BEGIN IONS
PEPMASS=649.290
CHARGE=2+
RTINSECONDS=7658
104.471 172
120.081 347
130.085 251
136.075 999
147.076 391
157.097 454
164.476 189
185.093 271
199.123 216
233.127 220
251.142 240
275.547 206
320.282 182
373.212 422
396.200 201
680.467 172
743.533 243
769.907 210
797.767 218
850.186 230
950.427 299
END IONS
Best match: SPYFWDEPEK (prob. 90%)
Mods: none | Formula: C62H80N12O19 | Calculated mass: 1296.5663 Da | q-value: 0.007 | Protein match: Cytochrome P450 (LOC112281394, A9ST64) | Location: 466-475 | Taxon: Physcomitrium patens | Observed mass: 1296.565 Da | Order not shown by the fragments: S1-P2, F4-E7, P8-K10
Peak assignments:
* 373.212 = y3
* 950.427 = y7
* 185.093 = b2
* 130.085 = y1-NH3
* 157.097 = a2
* 120.081 = immonium F
* 136.075 = immonium Y

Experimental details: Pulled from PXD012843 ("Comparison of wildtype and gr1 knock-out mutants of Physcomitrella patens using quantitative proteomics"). Sample organism: Physcomitrium patens. Sample conditions: material: protonema; treatment: low light; mixed genotypes: wild type background (plastid roGFP2 sensor line) and gr1 knockout. The protease used was trypsin. Run on Q Exactive, fragmented with HCD.